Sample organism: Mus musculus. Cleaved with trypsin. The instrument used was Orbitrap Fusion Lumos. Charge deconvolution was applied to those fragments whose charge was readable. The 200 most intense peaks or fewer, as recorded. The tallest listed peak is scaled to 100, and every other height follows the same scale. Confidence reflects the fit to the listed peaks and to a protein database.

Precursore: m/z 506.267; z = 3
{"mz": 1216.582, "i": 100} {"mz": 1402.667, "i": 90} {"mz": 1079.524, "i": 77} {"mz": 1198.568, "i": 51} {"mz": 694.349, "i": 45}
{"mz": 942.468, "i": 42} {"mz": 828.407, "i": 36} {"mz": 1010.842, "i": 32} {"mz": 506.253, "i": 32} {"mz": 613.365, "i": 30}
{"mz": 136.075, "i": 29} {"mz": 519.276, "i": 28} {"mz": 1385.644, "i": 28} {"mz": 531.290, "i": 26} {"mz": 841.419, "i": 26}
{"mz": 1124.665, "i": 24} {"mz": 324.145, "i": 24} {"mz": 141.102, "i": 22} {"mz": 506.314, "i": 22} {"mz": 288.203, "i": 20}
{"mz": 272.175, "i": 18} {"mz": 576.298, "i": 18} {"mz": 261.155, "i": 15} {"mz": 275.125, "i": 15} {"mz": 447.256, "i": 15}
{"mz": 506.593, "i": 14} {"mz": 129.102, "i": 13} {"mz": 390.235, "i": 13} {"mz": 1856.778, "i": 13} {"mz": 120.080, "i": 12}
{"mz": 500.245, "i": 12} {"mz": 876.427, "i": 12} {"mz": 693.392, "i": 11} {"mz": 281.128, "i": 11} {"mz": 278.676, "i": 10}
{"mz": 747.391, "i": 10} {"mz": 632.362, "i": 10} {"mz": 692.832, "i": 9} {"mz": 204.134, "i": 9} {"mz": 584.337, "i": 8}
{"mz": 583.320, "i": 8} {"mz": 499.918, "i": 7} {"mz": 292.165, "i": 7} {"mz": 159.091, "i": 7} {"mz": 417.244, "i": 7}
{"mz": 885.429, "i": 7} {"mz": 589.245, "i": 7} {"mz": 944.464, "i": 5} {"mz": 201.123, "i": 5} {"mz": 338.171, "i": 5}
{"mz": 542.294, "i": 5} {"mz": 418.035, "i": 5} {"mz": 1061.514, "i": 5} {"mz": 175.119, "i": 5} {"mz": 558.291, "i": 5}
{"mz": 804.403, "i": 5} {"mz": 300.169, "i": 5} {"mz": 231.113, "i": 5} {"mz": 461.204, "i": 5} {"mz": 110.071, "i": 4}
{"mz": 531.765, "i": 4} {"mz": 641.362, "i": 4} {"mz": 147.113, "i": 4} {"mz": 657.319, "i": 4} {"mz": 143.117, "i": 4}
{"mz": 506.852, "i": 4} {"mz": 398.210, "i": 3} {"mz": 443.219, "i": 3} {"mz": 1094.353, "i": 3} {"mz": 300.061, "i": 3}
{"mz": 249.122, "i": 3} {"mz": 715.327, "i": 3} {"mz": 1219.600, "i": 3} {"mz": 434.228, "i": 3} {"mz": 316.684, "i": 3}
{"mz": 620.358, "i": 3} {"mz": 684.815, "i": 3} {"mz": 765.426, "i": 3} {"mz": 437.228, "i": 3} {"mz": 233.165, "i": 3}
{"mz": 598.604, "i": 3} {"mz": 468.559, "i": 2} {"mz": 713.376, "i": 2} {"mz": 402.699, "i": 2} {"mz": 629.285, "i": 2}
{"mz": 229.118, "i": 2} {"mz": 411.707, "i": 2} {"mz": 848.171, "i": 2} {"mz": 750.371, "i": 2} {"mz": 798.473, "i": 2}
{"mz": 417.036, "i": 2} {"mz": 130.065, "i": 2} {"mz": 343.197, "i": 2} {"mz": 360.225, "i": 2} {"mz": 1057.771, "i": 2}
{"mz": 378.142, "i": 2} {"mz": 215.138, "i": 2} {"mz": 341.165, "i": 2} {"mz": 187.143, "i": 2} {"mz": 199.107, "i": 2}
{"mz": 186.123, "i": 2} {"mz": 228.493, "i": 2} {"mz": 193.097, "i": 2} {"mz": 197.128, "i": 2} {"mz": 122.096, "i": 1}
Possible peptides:
1) [+57.0215]-LGKDAVEDLESVGK - 20%
2) LGK[+57.0215]DAVEDLESVGK - 10%
3) LGKD[+57.0215]AVEDLESVGK - 5%
The site of the modification is ambiguous.
Explained peaks under the best match: 129.102 -> y1-18, 143.117 -> a1, 147.113 -> y1, 186.123 -> y2-18, 204.134 -> y2, 316.684 -> y6^2, 390.235 -> y4, 443.219 -> b8^2, 519.276 -> y5, 542.294 -> b5, 613.365 -> a6, 632.362 -> y6, 641.362 -> b6, 747.391 -> y7, 876.427 -> y8, 885.429 -> b8